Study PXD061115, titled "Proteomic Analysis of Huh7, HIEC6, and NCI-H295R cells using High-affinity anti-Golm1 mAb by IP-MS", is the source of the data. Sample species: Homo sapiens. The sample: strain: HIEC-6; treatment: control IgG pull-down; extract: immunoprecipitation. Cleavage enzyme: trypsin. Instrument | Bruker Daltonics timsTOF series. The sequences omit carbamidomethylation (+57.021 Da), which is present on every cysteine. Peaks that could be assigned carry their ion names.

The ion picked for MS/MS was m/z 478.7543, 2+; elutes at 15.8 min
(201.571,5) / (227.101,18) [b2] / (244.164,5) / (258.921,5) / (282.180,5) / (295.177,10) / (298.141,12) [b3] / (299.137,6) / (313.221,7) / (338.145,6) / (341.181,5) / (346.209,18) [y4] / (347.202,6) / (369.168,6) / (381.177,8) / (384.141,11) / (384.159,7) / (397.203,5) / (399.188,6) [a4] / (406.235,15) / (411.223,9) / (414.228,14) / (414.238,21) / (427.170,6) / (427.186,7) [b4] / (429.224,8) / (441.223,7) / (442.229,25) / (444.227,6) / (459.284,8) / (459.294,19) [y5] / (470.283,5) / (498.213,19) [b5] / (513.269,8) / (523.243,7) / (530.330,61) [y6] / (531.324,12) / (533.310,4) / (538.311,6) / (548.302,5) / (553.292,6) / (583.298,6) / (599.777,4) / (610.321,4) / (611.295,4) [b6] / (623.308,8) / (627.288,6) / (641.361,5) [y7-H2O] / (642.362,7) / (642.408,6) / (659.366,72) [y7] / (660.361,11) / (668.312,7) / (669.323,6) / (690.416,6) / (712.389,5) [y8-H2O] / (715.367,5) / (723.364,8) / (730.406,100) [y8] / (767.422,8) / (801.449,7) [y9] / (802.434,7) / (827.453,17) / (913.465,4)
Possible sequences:
#1 [Delta:H(2)C(2)]-EAAEALGAAK (confidence 90%)
Mods: an acetaldehyde adduct on the N-terminus | Backbone bonds with an ion: 6 of 9 | Protein: Alkaline phosphatase, placental type (ALPP, P05187) | Location: 37-46 | Order not shown by the fragments: G7-K10